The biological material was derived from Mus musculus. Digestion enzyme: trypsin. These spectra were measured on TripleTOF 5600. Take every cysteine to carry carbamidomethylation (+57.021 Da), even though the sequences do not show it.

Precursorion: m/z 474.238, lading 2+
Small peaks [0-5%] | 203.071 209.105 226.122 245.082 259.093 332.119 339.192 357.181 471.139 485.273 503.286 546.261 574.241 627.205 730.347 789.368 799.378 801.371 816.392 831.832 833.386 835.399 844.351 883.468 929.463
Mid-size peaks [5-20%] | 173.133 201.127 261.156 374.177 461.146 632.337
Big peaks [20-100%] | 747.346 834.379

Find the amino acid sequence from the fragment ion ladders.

From precursor m/z 474.238 and charge 2+, the neutral mass comes to 946.461 Da.

y series, C-terminal end first, starting from the mass of water plus a proton (19.018):
y2 261.156: +242.138 = possibly E + L/I, or K + N (order not shown)
y4 503.286: +242.130 = possibly E + L/I, or K + N (order not shown)
y5 632.337: +129.051 = E
y6 747.346: +115.009 = D
y7 834.379: +87.033 = S
Difference between MH+ and the last y ion: 113.09 = L/I

b ladder from the N-terminus, baseline proton = 1.007:
b2 201.127: +200.120 = possibly L/I + S, or T + V (order not shown)
b(n) 574.241: +373.114 = a gap (residues unknown)
b(n) 801.371: +227.130 = possibly A + R, or L/I + N, or Q + V (order not shown)
The whole peptide (MH+ - H2O) lies 128.09 above the last b ion, matching K

Given the precursor mass, the b ion at 574.241 and the y ion at 503.286 break bonds that are 129.05 apart: E
Given the precursor mass, the b ion at 574.241 and the y ion at 261.156 break bonds that are 113.08 apart: L/I
Given the precursor mass, the b ion at 801.371 and the y ion at 261.156 break bonds that are 114.05 apart: N

The peptide ISDEEINK is the match, with a theoretical mass of 946.461 Da. Note that the steps do not separate L from I.

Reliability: 99%
Peak labels: 834.379 y7, 747.346 y6, 632.337 y5, 201.127 b2, 261.156 y2, 374.177 y6++, 173.133 a2, 503.286 y4, 574.241 b5, 816.392 y7-H2O, 801.371 b7, 485.273 y4-H2O, 259.093 internal EE, 357.181 internal EIN